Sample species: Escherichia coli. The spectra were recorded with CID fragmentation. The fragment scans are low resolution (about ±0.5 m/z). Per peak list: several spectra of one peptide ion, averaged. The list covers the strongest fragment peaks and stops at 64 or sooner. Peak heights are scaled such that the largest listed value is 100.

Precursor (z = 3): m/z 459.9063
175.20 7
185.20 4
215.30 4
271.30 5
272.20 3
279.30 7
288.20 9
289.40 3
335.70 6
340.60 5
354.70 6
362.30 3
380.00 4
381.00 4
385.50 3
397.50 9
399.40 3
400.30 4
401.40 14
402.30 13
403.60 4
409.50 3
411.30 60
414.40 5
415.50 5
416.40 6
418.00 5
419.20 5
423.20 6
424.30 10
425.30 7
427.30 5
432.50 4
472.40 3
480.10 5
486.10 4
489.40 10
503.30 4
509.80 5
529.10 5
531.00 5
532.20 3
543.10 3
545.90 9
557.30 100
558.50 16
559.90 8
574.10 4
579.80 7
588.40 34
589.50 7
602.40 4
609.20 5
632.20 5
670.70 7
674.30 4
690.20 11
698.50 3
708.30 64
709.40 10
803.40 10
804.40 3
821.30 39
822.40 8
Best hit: DSGSDM[Oxidation]VLVGLLR (very strong)
PTMs: oxidation on M6
Chemical formula: C57H100N16O21S
Calculated mass: 1376.6970 Da
Source protein: Hypoxanthine phosphoribosyltransferase (hpt, P0A9M2)
Residues: 31-43
Order taken from the database: D1-S2, S4-M6, V9-G10, L12-R13
Fragment annotation:
175.20 7 unassigned
185.20 4 unassigned
215.30 4 unassigned
271.30 5 unassigned
272.20 3 unassigned
279.30 7 unassigned
288.20 9 y2
289.40 3 unassigned
335.70 6 unassigned
340.60 5 unassigned
354.70 6 unassigned
362.30 3 unassigned
380.00 4 unassigned
381.00 4 unassigned
385.50 3 unassigned
397.50 9 unassigned
399.40 3 unassigned
400.30 4 unassigned
401.40 14 y3
402.30 13 unassigned
403.60 4 unassigned
409.50 3 unassigned
411.30 60 b8^2
414.40 5 unassigned
415.50 5 unassigned
416.40 6 unassigned
418.00 5 unassigned
419.20 5 unassigned
423.20 6 unassigned
424.30 10 unassigned
425.30 7 unassigned
427.30 5 unassigned
432.50 4 unassigned
472.40 3 unassigned
480.10 5 unassigned
486.10 4 unassigned
489.40 10 b10^2
503.30 4 unassigned
509.80 5 unassigned
529.10 5 unassigned
531.00 5 unassigned
532.20 3 unassigned
543.10 3 unassigned
545.90 9 b11^2
557.30 100 y5
558.50 16 unassigned
559.90 8 y10^2
574.10 4 unassigned
579.80 7 unassigned
588.40 34 y11^2
589.50 7 unassigned
602.40 4 unassigned
609.20 5 b6
632.20 5 unassigned
670.70 7 unassigned
674.30 4 unassigned
690.20 11 b7-H2O
698.50 3 unassigned
708.30 64 b7
709.40 10 b7 M+1
803.40 10 b8-H2O
804.40 3 b8-H2O M+1
821.30 39 b8
822.40 8 b8 M+1